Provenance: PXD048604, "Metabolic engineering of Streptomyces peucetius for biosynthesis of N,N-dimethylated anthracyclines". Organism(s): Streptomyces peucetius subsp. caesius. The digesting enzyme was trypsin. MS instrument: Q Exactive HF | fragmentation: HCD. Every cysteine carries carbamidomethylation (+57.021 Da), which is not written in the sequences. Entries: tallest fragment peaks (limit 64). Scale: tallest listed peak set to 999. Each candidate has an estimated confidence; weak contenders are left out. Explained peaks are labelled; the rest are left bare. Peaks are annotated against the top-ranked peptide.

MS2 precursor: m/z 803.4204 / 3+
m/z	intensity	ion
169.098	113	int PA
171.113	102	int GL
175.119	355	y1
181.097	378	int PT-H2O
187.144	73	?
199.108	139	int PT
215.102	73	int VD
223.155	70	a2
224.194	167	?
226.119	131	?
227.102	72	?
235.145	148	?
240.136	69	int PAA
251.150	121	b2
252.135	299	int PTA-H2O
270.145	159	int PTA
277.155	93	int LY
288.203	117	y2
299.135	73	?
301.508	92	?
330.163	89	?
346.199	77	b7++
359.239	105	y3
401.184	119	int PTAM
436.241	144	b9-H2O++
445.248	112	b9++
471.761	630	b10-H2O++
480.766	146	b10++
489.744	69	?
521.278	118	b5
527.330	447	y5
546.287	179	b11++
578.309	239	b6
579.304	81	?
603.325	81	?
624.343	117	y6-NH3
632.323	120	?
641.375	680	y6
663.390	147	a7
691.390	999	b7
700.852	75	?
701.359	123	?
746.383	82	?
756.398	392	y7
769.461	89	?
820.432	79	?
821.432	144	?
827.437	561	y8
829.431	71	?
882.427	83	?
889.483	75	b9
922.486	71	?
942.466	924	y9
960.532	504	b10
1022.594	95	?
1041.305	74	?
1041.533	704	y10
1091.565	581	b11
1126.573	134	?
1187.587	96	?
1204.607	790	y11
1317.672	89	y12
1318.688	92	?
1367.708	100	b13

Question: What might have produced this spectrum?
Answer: HLAAQGLPTAMLYVDADNPAALR
Match confidence: 99%
Other contenders: nothing close

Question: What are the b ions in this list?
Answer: b2, b5, b6, b7, b9, b10, b11 and b13.

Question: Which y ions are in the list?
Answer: y1, y2, y3, y5, y6, y7, y8, y9, y10, y11 and y12.

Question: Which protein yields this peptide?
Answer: Mycothiol acetyltransferase (mshD, A0ABY6I7P0), residues 265 to 287.